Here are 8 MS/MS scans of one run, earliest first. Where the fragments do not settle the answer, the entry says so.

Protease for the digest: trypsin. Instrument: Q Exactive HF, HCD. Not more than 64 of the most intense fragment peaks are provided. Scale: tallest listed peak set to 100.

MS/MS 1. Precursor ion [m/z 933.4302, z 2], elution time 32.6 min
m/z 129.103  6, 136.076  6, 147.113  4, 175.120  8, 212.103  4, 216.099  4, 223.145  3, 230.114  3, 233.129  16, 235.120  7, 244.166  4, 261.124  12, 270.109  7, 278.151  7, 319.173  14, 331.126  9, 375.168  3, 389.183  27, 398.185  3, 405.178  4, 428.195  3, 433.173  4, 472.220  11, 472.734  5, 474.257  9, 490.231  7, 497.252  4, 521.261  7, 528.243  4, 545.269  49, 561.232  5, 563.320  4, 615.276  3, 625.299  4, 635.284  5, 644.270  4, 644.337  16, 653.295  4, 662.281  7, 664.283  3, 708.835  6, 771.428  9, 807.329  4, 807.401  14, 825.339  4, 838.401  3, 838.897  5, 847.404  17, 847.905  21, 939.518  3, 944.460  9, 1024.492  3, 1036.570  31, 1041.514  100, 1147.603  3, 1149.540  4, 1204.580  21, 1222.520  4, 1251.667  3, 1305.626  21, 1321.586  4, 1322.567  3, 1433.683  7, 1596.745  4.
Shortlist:
1. GDPYQTYPHYVPEGSR	moderate
Peak identities: 175.120 is y(1); 319.173 is y(3); 545.269 is y(5); 644.337 is y(6); 807.401 is y(7); 944.460 is y(8); 472.734 is y(8)++; 1041.514 is y(9); 521.261 is y(9)++; 1204.580 is y(10); 1305.626 is y(11); 1433.683 is y(12); 1596.745 is y(13); 847.404 is y(14)++; 270.109 is b(3); 433.173 is b(4); 561.232 is b(5); 662.281 is b(6); 825.339 is b(7); 1222.520 is b(10); 1321.586 is b(11); 528.243 is y(5)-NH3; 1024.492 is y(9)-NH3; 708.835 is y(12)-NH3++; 838.401 is y(14)-H2O++; 838.897 is y(14)-NH3++; 644.270 is b(6)-H2O; 807.329 is b(7)-H2O; 405.178 is a(4); 212.103 is internal QT-H2O; 230.114 is internal QT; 233.129 is internal PY-CO; 235.120 is internal PH; 261.124 is internal PY; 389.183 is internal PYQ; 398.185 is internal YPH; 490.231 is internal PYQT; 497.252 is internal PHYV; 653.295 is internal PYQTY; 136.076 is Y immonium; 847.905 is y(14)++ iso1

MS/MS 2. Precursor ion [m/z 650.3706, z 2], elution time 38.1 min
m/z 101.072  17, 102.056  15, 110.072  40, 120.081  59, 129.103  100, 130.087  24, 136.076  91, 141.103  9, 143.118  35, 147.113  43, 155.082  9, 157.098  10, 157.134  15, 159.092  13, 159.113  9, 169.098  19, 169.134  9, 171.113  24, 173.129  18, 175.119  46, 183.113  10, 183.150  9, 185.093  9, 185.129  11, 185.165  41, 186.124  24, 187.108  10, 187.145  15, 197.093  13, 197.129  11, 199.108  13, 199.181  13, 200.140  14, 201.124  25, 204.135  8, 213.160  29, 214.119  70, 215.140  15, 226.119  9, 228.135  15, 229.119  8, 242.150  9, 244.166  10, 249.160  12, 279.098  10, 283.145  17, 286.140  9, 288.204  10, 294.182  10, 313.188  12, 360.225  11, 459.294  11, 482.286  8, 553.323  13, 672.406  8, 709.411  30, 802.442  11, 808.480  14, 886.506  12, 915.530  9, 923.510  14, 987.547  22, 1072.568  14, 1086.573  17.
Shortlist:
1. VLYDVGVAGIHR isolated at M+1	very high
Peak identities: 175.119 is y(1); 482.286 is y(4); 553.323 is y(5); 709.411 is y(7); 808.480 is y(8); 923.510 is y(9); 1086.573 is y(10); 213.160 is b(2); 987.547 is b(10); 185.165 is a(2); 228.135 is internal GVA; 242.150 is internal AGI; 110.072 is H immonium; 136.076 is Y immonium

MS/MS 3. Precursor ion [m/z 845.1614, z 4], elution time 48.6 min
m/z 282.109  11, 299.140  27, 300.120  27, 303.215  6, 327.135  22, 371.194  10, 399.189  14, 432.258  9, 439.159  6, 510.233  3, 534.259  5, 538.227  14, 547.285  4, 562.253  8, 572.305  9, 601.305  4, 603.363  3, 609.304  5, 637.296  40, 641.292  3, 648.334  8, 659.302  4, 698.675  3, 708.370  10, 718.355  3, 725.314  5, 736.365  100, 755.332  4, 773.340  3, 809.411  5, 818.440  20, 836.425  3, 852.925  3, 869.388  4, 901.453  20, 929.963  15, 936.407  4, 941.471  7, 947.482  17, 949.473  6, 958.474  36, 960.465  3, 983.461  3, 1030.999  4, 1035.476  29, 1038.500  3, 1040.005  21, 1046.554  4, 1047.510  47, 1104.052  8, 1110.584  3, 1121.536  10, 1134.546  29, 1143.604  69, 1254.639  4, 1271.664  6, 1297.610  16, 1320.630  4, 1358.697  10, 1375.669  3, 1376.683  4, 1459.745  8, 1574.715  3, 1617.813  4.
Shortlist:
1. HGEDVVVPSDVYYGGPSGTTSQPVEGLTDEKR isolated at M+2	very high
Peak identities: 303.215 is y(2); 432.258 is y(3); 547.285 is y(4); 648.334 is y(5); 818.440 is y(7); 947.482 is y(8); 1046.554 is y(9); 1143.604 is y(10); 572.305 is y(10)++; 1271.664 is y(11); 1358.697 is y(12); 1459.745 is y(13); 1617.813 is y(15); 809.411 is y(15)++; 852.925 is y(16)++; 901.453 is y(17)++; 601.305 is y(17)+++; 929.963 is y(18)++; 958.474 is y(19)++; 1040.005 is y(20)++; 1121.536 is y(21)++; 1320.630 is y(25)++; 439.159 is b(4); 538.227 is b(5); 637.296 is b(6); 736.365 is b(7); 1035.476 is b(10); 1134.546 is b(11); 1297.610 is b(12); 1574.715 is b(15); 1254.639 is y(11)-NH3; 949.473 is y(19)-H2O++; 1030.999 is y(20)-H2O++; 718.355 is b(7)-H2O; 510.233 is a(5); 609.304 is a(6); 708.370 is a(7); 282.109 is internal PSD-H2O; 299.140 is internal YY-CO; 300.120 is internal PSD; 327.135 is internal YY; 399.189 is internal VPSD; 562.253 is internal PSDVY; 725.314 is internal PSDVYY

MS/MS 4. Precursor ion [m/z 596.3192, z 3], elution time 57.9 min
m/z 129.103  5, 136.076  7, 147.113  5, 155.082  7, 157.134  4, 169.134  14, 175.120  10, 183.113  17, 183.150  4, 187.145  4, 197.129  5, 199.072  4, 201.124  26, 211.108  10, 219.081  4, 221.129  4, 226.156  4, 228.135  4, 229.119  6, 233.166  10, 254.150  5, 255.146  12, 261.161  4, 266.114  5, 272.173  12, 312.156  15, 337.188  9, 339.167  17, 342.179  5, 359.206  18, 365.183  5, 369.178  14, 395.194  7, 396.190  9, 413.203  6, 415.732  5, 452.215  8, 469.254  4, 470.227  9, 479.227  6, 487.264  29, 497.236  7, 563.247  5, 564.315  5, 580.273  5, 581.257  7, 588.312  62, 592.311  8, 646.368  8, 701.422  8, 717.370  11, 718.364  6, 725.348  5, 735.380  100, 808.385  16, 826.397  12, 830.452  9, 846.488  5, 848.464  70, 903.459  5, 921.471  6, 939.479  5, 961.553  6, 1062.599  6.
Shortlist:
1. EVQGPVN[Deamidated]TILFTQSPR	very high
Peak identities: 175.120 is y(1); 272.173 is y(2); 359.206 is y(3); 487.264 is y(4); 588.312 is y(5); 735.380 is y(6); 848.464 is y(7); 961.553 is y(8); 1062.599 is y(9); 229.119 is b(2); 725.348 is b(7); 826.397 is b(8); 939.479 is b(9); 255.146 is y(2)-NH3; 342.179 is y(3)-NH3; 469.254 is y(4)-H2O; 717.370 is y(6)-H2O; 830.452 is y(7)-H2O; 415.732 is y(7)-H2O++; 211.108 is b(2)-H2O; 339.167 is b(3)-H2O; 396.190 is b(4)-H2O; 592.311 is b(6)-H2O; 808.385 is b(8)-H2O; 921.471 is b(9)-H2O; 201.124 is a(2); 155.082 is internal GP; 169.134 is internal PV-CO; 197.129 is internal PV; 228.135 is internal VQ; 233.166 is internal LF-CO; 254.150 is internal GPV; 261.161 is internal LF; 312.156 is internal PVN[Deamidated]; 369.178 is internal GPVN[Deamidated]; 413.203 is internal PVN[Deamidated]T

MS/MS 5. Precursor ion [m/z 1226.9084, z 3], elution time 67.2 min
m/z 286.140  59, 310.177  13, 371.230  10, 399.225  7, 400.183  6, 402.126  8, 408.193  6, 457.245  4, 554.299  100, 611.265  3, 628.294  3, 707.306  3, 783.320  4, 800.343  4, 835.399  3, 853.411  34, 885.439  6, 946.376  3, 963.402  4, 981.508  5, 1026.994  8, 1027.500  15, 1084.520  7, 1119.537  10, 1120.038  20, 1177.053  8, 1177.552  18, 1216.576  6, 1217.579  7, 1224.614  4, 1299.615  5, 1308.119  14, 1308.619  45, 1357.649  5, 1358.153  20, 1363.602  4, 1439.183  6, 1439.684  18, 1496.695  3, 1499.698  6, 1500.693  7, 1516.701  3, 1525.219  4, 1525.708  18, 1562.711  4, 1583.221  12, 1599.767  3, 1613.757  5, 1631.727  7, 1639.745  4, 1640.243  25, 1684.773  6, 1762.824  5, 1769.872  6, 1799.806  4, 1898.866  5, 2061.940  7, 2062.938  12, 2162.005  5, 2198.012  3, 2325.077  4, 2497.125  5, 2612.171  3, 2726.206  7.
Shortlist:
1. DLGINDGDYVYVDANPADRPYEGWKPSDPFYK isolated at M+2	high
2. DLGINDGDYVYVDAN[Deamidated]PADRPYEGWKPSDPFYK isolated at M+1	very low
A deamidated peptide is hard to tell from a heavier isotope of the unmodified one.
Peak identities under the best match: 310.177 is y(2); 457.245 is y(3); 554.299 is y(4); 853.411 is y(7); 981.508 is y(8); 1224.614 is y(10); 1516.701 is y(12); 1613.757 is y(13); 1769.872 is y(14); 885.439 is y(14)++; 1026.994 is y(17)++; 1119.537 is y(19)++; 1177.053 is y(20)++; 1308.119 is y(22)++; 1357.649 is y(23)++; 1439.183 is y(24)++; 1496.695 is y(25)++; 1525.219 is y(26)++; 1639.745 is y(28)++; 286.140 is b(3); 399.225 is b(4); 628.294 is b(6); 800.343 is b(8); 963.402 is b(9); 835.399 is y(7)-H2O; 1499.698 is y(12)-NH3; 1217.579 is y(21)-H2O++; 1299.615 is y(22)-NH3++; 611.265 is b(6)-NH3; 783.320 is b(8)-NH3; 946.376 is b(9)-NH3; 371.230 is a(4); 400.183 is internal GIND; 402.126 is internal NDGD; 408.193 is internal PFY; 707.306 is internal PSDPFY; 1027.500 is y(17)++ iso1; 1120.038 is y(19)++ iso1; 1177.552 is y(20)++ iso1; 1308.619 is y(22)++ iso1; 1358.153 is y(23)++ iso1; 1439.684 is y(24)++ iso1; 1500.693 is y(12)-NH3 iso1; 1525.708 is y(26)++ iso1; 1640.243 is y(28)++ iso1

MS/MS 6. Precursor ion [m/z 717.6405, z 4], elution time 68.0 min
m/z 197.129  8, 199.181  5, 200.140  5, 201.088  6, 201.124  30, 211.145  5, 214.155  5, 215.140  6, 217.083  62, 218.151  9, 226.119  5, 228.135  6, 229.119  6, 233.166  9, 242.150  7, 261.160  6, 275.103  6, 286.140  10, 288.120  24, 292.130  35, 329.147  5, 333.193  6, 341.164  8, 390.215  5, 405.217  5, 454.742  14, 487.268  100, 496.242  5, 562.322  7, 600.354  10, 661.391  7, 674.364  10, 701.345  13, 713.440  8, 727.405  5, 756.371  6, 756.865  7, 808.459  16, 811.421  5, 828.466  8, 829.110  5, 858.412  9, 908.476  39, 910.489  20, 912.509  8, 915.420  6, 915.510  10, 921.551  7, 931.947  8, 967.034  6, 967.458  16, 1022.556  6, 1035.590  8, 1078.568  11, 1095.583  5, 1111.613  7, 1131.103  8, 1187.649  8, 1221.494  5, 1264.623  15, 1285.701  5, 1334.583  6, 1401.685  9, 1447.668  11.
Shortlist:
1. TVYQLAEELGLEKEELLPHGHYVAK isolated at M+1	high
Peak identities: 218.151 is y(2); 674.364 is y(6); 811.421 is y(7); 908.476 is y(8); 454.742 is y(8)++; 910.489 is y(16)++; 967.034 is y(17)++; 201.124 is b(2); 200.140 is y(2)-H2O; 1022.556 is y(18)-H2O++

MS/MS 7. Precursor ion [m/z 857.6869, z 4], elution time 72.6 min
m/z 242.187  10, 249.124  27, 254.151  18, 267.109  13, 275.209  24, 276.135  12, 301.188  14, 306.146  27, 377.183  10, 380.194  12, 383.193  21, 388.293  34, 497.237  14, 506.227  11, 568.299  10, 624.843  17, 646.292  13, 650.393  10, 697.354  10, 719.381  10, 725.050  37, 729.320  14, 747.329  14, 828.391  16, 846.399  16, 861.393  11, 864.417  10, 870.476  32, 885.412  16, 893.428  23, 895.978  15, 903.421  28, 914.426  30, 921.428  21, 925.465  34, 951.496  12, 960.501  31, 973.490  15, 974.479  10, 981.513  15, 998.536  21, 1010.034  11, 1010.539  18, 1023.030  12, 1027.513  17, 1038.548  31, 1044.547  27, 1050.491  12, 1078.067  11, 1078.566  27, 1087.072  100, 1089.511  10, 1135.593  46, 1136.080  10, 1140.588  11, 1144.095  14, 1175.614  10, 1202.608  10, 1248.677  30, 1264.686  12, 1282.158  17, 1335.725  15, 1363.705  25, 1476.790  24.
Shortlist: no reliable match

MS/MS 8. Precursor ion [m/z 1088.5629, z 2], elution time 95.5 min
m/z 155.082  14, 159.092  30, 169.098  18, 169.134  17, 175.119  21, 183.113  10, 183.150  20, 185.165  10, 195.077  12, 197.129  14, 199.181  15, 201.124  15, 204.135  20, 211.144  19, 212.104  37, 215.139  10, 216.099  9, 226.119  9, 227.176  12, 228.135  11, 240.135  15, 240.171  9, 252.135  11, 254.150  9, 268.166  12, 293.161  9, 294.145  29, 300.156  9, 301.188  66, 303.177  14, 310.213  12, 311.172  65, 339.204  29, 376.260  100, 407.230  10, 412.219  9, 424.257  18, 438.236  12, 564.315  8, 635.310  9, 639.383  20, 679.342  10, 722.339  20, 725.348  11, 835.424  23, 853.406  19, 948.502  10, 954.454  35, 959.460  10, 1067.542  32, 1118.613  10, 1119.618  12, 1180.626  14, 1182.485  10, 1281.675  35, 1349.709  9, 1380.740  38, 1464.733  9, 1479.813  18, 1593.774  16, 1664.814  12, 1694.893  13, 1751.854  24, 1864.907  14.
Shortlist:
1. NPVLSAEDTEGLILSMLDEK isolated at M+2	high
Peak identities: 635.310 is y(5); 722.339 is y(6); 835.424 is y(7); 948.502 is y(8); 1118.613 is y(10); 212.104 is b(2); 311.172 is b(3); 424.257 is b(4); 195.077 is b(2)-NH3; 293.161 is b(3)-H2O; 294.145 is b(3)-NH3; 407.230 is b(4)-NH3; 564.315 is b(6)-H2O; 300.156 is internal EGL; 310.213 is internal PVL; 1119.618 is y(10) iso1